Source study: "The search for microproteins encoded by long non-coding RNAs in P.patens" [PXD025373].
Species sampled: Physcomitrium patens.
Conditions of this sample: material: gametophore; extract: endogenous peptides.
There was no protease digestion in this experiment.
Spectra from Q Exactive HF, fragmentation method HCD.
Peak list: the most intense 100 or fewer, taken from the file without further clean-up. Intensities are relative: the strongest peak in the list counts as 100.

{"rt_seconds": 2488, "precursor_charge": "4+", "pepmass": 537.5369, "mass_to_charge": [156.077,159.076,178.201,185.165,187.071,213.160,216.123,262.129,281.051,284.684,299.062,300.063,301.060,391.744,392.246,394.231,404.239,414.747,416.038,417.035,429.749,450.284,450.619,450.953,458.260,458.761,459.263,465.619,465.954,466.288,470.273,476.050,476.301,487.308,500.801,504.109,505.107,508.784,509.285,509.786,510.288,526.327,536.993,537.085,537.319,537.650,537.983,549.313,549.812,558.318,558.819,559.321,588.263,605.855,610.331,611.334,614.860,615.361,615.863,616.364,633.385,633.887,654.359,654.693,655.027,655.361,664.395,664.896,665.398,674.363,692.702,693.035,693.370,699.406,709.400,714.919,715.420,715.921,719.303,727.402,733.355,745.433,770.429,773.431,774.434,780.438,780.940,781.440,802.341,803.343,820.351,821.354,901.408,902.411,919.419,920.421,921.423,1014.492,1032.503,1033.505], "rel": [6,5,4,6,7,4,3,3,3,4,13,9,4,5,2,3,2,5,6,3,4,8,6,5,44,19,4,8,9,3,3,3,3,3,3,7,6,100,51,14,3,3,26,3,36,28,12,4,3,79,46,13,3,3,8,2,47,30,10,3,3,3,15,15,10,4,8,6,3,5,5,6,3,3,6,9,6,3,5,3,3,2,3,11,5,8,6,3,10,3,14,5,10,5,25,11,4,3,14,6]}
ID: ADSADKMTVLVTGAGGRTGRLA
P(correct): 0.99
Calculated monoisotopic mass: 2146.1165 Da
Mass error: +1.0 ppm
Matched intensity: 71%
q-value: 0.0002
Protein match: NAD(P)-binding domain-containing protein (LOC112291703, A0A7I3ZT80)
Protein's organism: Physcomitrium patens
Observed mass: 2146.118 Da
Order not shown by the fragments: S3-K6, G15-A22
Assignments: 508.784: y11++; 558.318: y12++; 509.285: y11++ iso1; 614.860: y13++; 558.819: y12++ iso1; 458.260: y10++; 615.361: y13++ iso1; 919.419: b9; 458.761: y10++ iso1; 654.693: y20+++ iso1; 654.359: y20+++; 820.351: b8; 1032.503: b10; 509.786: y11++ iso2; 559.321: y12++ iso2; 920.421: b9 iso1; 802.341: b8-H2O; 615.863: y13++ iso2; 655.027: y20+++ iso2; 901.408: b9-H2O; 714.919: y15++; 664.395: y14++; 780.438: y16++; 187.071: b2; 715.420: y15++ iso1; 664.896: y14++ iso1; 185.165: internal VL-CO; 1033.505: b10 iso1; 780.940: y16++ iso1; 693.035: y21+++ iso1; 902.411: b9-H2O iso1; 821.354: b8 iso1; 159.076: a2; 719.303: b7; 692.702: y21+++; 429.749: y9++; 655.361: y20+++ iso3; 921.423: b9 iso2; 549.313: y12-H2O++; 459.263: y10++ iso2; 213.160: internal VL; 1014.492: b10-H2O; 693.370: y21+++ iso2; 715.921: y15++ iso2; 803.343: b8-H2O iso1; 781.440: y16++ iso2; 605.855: y13-H2O++; 394.231: y8++; 549.812: y12-H2O++ iso1; 588.263: b6; 665.398: y14++ iso2; 616.364: y13++ iso3; 770.429: y8-NH3; 510.288: y11++ iso3